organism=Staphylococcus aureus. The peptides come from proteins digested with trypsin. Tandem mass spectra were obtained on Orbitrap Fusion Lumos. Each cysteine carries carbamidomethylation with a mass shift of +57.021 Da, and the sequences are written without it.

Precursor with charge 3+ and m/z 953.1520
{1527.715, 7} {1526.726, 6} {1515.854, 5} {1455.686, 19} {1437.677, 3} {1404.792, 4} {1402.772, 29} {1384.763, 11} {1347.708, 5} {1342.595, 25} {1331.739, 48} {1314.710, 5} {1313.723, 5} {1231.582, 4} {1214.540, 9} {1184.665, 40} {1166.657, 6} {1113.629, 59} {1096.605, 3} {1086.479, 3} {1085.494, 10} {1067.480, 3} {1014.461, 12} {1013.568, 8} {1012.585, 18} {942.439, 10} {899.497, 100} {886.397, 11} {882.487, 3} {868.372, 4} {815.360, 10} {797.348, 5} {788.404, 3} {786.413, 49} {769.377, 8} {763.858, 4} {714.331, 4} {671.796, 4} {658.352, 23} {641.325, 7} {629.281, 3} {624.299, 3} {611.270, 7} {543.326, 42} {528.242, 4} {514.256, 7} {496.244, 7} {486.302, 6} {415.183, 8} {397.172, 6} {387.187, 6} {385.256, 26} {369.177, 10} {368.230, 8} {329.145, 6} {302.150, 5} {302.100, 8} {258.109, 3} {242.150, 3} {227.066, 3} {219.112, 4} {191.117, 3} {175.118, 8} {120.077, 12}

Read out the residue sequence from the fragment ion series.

From precursor m/z 953.1520 and charge 3+, the neutral mass comes to 2856.434 Da.

y series, read from the C-terminus, beginning at water plus a proton (19.018):
y1 175.118: +156.100 = R
y3 385.256: +210.138 = a gap, perhaps L/I + P
y4 486.302: +101.046 = T
y5 543.326: +57.024 = G
y6 658.352: +115.026 = D
y7 786.413: +128.061 = Q
y8 899.497: +113.084 = L/I
y9 1012.585: +113.088 = L/I
y10 1113.629: +101.044 = T
y11 1184.665: +71.036 = A
y12 1331.739: +147.074 = F
y13 1402.772: +71.033 = A
y14 1515.854: +113.082 = L/I
MH+ exceeds the last y ion by 1341.59, corresponding to residues left unassigned

b series, N-terminal residue first, counted from a proton (1.007):
b? 302.100: +301.093 = a gap, perhaps D + W
b? 415.183: +113.083 = L/I
b? 514.256: +99.073 = V
b? 629.281: +115.025 = D
b? 815.360: +186.079 = W
b? 886.397: +71.037 = A
b? 1014.461: +128.064 = Q
b? 1085.494: +71.033 = A
b? 1214.540: +129.046 = E
b? 1342.595: +128.055 = Q
b? 1455.686: +113.091 = L/I
b? 1526.726: +71.040 = A

Partial sequence: <301.093>LVDWAQAEQLAFATLLQDGT<210.138>R. L is written for L/I.

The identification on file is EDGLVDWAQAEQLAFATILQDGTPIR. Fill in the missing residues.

The gap of 301.093 is EDG, calculated 301.091.
The gap of 210.138 is PI, calculated 210.137.
The whole peptide comes to 2856.429 Da, against 2856.434 measured.

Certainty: 99%
Fragment ions:
  175.118 y1
  191.117 int. AF-28
  219.112 int. AF
  227.066 b2-18
  242.150 int. QL
  258.109 int. EQ
  302.100 b3
  329.145 int. QAE
  368.230 y3-17
  385.256 y3
  387.187 a4
  397.172 b4-18
  415.183 b4
  486.302 y4
  496.244 b5-18
  514.256 b5
  543.326 y5
  611.270 b6-18
  629.281 b6
  641.325 y6-17
  658.352 y6
  769.377 y7-17
  786.413 y7
  797.348 b7-18
  815.360 b7
  886.397 b8
  899.497 y8
  1012.585 y9
  1014.461 b9
  1067.480 b10-18
  1085.494 b10
  1096.605 y10-17
  1113.629 y10
  1166.657 y11-18
  1184.665 y11
  1214.540 b11
  1313.723 y12-18
  1314.710 y12-17
  1331.739 y12
  1342.595 b12
  1384.763 y13-18
  1402.772 y13
  1437.677 b13-18
  1455.686 b13
  1515.854 y14
  1526.726 b14